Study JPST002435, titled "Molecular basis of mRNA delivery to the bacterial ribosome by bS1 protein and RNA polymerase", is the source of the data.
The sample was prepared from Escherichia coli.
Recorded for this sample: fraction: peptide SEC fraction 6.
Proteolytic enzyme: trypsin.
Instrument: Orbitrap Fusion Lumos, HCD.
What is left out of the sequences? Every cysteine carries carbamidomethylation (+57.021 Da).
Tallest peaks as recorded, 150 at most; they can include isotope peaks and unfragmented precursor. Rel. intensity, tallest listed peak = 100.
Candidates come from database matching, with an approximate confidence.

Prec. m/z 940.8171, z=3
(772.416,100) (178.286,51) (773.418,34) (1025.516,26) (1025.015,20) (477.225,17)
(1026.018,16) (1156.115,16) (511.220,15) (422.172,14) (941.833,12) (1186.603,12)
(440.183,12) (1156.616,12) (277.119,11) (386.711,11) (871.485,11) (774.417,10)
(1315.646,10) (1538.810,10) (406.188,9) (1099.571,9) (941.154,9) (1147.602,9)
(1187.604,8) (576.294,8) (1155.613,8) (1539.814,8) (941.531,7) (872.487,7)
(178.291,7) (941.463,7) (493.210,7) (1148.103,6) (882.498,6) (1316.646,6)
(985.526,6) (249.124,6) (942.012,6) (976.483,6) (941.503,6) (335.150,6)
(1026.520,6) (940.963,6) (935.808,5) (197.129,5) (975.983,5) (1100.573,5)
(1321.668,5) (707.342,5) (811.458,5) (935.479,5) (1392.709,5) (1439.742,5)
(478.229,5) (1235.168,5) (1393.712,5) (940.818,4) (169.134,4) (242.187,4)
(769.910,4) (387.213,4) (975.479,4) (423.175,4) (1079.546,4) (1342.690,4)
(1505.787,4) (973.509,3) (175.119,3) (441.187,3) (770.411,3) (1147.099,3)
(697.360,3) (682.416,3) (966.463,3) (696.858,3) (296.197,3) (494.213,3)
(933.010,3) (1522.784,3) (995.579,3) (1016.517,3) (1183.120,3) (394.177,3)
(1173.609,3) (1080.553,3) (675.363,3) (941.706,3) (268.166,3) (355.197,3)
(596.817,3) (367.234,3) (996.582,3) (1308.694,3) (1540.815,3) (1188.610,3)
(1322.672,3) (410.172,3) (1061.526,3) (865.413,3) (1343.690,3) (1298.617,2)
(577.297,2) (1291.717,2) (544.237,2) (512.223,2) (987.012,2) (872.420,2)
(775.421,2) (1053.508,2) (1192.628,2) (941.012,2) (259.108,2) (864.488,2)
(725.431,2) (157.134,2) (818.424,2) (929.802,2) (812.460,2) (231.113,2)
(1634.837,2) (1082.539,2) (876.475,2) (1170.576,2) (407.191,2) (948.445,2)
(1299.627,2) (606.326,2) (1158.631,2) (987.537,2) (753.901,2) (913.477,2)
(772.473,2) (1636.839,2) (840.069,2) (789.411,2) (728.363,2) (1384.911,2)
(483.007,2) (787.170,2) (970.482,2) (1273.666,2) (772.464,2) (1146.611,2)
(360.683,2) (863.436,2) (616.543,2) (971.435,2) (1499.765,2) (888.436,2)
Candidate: EFYAPVGTTLLEALESNNVPVVAACR [99%]
Calculated monoisotopic mass: 2819.4164 Da
Matched intensity: 56%
Backbone bonds with an ion: 22 of 25
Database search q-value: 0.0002
Protein: NADH oxidoreductase HCR (hcr, P75824)
Precursor neutral mass: 2819.429 Da
Assignments:
175.119 → y1 +R
335.150 → y2 +C
406.188 → y3 +A
477.225 → y4 +A
576.294 → y5 +V
675.363 → y6 +V
772.416 → y7 +P
386.711 → y7++
871.485 → y8 +V
985.526 → y9 +N
1099.571 → y10 +N
1186.603 → y11 +S
1315.646 → y12 +E
1499.765 → y14 +AL
1155.613 → y22++
277.119 → b2 +EF
440.183 → b3 +Y
511.220 → b4 +A
707.342 → b6 +PV
865.413 → b8 +GT
966.463 → b9 +T
1079.546 → b10 +L
1192.628 → b11 +L
1321.668 → b12 +E
1392.709 → b13 +A
1505.787 → b14 +L
1634.837 → b15 +E
1082.539 → y10-NH3
1298.617 → y12-NH3
1146.611 → y22-H2O++
1147.099 → y22-NH3++
259.108 → b2-H2O
422.172 → b3-H2O
493.210 → b4-H2O
948.445 → b9-H2O
1061.526 → b10-H2O
249.124 → a2
940.818 → parent+++
169.134 → internal PV-CO
197.129 → internal PV
268.166 → internal APV
296.197 → internal VPV
355.197 → internal PVGT
367.234 → internal PVVA
387.213 → y7++ 13C
407.191 → y3 13C
423.175 → b3-H2O 13C
441.187 → b3 13C
478.229 → y4 13C
494.213 → b4-H2O 13C
512.223 → b4 13C
577.297 → y5 13C
773.418 → y7 13C
774.417 → y7 13C2
775.421 → y7 13C3
872.487 → y8 13C
941.154 → parent+++ 13C
1080.553 → b10 13C
1100.573 → y10 13C
1156.115 → y22++ 13C
1156.616 → y22++ 13C2
1187.604 → y11 13C
1188.610 → y11 13C2
1299.627 → y12-NH3 13C
1316.646 → y12 13C
1322.672 → b12 13C
1393.712 → b13 13C